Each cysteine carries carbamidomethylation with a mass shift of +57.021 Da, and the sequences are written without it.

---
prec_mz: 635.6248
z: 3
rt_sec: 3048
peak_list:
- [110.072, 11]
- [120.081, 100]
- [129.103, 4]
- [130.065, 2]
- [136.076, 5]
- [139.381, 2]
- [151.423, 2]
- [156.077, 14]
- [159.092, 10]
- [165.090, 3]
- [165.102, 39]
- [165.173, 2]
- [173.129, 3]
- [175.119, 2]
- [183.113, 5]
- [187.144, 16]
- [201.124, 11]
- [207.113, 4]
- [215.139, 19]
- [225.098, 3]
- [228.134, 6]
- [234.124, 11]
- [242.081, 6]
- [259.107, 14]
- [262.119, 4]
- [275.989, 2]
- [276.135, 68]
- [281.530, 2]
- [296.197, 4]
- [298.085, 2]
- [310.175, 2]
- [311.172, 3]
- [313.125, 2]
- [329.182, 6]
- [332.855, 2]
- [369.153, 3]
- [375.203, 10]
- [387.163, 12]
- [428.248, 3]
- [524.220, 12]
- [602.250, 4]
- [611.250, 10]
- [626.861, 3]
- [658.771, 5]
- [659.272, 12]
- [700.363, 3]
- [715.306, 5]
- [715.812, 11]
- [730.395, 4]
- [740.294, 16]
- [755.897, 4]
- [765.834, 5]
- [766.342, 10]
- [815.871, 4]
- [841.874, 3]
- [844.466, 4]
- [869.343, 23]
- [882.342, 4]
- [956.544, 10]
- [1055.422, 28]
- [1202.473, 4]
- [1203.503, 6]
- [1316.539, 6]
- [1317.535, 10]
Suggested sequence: FQVTLNFWEESHGSSH [0.99]
Modified residues: none | Formula: C86H117N23O27 | Precursor error: +1.9 ppm | Bond coverage: 12 of 15 | Protein match: Interferon regulatory factor 9 (IRF9, Q00978) | Location: 345-360 | Species: Homo sapiens | Neutral mass: 1903.853 Da | Residues whose order the peaks leave open: F1-Q2, G13-S15
Fragment matches:
* 120.081 = immonium F
* 276.135 = b2
* 1055.422 = y9
* 869.343 = y8
* 215.139 = internal TL
* 740.294 = y7
* 187.144 = internal TL-CO
* 156.077 = y1
* 259.107 = b2-NH3
* 387.163 = y4
* 524.220 = y5
* 110.072 = immonium H
* 201.124 = internal VT
* 234.124 = internal NF-CO
* 159.092 = immonium W
* 375.203 = b3
* 611.250 = y6
* 1316.539 = y11
* 228.134 = internal QV
* 329.182 = internal QVT
* 765.834 = y13 2+
* 715.306 = y12 2+
* 658.771 = y11 2+
* 183.113 = internal VT-H2O
* 1202.473 = y10
* 262.119 = internal NF
* 428.248 = internal VTLN
* 369.153 = y4-H2O
* 173.129 = internal VT-CO
* 311.172 = internal QVT-H2O
* 225.098 = y2-H2O

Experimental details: The sample is from Homo sapiens. Which fragmentation method? HCD.